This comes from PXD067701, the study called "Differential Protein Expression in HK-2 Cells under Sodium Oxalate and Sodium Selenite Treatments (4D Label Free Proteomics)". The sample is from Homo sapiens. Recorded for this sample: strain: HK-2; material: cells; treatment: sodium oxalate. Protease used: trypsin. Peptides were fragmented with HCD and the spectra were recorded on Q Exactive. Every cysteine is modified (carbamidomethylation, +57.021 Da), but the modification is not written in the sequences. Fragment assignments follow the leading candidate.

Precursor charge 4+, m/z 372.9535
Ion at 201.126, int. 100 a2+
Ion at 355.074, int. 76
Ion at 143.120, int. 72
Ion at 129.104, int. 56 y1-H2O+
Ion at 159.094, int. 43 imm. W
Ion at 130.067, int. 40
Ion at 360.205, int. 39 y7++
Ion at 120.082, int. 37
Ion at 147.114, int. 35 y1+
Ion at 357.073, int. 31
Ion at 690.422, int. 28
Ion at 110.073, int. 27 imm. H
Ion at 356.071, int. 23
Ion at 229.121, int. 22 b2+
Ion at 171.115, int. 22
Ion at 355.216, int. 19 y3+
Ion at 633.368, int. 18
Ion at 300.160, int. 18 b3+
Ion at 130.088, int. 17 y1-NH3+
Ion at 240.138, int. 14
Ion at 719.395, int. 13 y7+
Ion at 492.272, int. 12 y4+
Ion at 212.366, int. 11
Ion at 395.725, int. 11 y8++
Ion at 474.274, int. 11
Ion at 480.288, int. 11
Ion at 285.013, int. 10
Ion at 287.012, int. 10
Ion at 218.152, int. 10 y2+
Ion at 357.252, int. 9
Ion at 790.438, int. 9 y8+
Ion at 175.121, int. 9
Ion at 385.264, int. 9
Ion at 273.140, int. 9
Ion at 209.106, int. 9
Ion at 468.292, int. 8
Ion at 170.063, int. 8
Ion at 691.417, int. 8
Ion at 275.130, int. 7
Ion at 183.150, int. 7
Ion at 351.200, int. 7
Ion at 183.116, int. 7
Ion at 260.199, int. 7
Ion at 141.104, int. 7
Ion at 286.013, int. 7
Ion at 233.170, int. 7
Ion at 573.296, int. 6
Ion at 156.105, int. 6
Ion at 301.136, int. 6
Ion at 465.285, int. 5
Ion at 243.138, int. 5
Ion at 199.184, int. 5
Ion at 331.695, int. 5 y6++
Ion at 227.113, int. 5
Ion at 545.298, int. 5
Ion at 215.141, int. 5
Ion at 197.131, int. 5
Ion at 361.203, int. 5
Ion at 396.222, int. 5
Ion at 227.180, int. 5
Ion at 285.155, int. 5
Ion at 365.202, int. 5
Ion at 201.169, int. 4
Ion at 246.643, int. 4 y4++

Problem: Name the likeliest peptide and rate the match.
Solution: DIAVNWAGGLHHAK (confidence 99%)